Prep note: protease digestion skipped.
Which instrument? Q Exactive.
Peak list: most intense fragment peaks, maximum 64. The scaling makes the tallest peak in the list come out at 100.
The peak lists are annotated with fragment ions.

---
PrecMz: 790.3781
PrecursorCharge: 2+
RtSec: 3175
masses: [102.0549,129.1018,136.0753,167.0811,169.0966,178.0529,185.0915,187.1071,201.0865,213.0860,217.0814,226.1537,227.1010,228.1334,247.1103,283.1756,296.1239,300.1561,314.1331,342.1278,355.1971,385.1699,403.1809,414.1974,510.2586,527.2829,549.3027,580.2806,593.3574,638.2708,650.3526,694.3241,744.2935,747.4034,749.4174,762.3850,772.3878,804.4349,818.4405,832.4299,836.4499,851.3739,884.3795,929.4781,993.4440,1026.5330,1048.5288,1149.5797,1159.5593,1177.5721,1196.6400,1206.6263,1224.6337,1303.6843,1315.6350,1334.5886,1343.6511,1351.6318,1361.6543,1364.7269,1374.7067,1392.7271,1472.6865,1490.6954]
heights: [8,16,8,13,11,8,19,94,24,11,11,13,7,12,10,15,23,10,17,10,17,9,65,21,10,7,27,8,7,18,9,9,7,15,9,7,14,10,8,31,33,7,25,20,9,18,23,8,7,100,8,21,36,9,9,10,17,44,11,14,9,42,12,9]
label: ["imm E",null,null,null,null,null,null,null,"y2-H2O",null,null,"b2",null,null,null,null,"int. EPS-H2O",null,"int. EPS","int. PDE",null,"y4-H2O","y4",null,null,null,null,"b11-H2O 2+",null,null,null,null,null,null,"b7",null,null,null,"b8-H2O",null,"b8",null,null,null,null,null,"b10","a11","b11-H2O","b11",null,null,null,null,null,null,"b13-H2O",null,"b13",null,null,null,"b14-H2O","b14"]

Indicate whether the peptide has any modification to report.
Negative.

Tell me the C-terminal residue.
A (alanine).

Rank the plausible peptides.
{"KPTPPDLSPDEPSEA": "very high"}

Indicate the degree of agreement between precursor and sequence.
The theoretical m/z is 790.3779, which gives an error of +0.2 ppm.

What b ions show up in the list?
b2, b7, b8, b10, b11, b13 and b14.

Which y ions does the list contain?
y4.

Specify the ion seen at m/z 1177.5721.
m/z 1177.5721 corresponds to b11, i.e. the first 11 residues (KPTPPDLSPDE), charge 1+.